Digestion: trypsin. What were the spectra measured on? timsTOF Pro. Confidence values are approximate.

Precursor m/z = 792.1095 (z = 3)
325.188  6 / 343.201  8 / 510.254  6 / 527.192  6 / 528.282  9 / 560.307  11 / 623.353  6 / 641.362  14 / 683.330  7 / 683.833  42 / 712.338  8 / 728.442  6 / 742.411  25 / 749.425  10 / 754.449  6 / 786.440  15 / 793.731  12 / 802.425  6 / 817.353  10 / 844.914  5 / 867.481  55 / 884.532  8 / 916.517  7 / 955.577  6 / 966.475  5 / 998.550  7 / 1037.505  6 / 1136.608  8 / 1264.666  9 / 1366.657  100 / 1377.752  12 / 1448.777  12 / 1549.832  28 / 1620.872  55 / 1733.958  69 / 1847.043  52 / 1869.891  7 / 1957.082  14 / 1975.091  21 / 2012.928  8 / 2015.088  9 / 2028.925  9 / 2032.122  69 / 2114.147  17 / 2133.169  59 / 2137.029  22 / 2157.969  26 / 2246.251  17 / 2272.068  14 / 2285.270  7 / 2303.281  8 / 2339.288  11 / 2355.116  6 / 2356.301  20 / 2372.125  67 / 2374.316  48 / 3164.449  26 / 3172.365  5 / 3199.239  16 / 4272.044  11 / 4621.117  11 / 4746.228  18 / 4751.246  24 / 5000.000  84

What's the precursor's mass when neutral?
First m/z − 1.00728, then × 3: 2373.307 Da.

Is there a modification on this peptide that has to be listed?
None to report.

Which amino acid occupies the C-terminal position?
Arginine, R.

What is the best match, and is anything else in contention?
1. AGLTGQLLATAIQHEKPELEVR	very strong, 99%

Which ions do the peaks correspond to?
325.188 = b4-H2O; 343.201 = b4; 528.282 = b6; 623.353 = b7-H2O; 641.362 = b7; 742.411 = y6; 749.425 = y20+++; 754.449 = b8; 786.440 = precursor-NH3+++; 802.425 = y14-NH3++; 867.481 = y15++; 1136.608 = y9; 1264.666 = y10; 1377.752 = y11; 1448.777 = y12; 1549.832 = y13; 1620.872 = y14; 1733.958 = y15; 1847.043 = y16; 1957.082 = y17-H2O; 1975.091 = y17; 2015.088 = y18-NH3; 2032.122 = y18; 2133.169 = y19; 2246.251 = y20; 2285.270 = y21-H2O; 2303.281 = y21; 2374.316 = precursor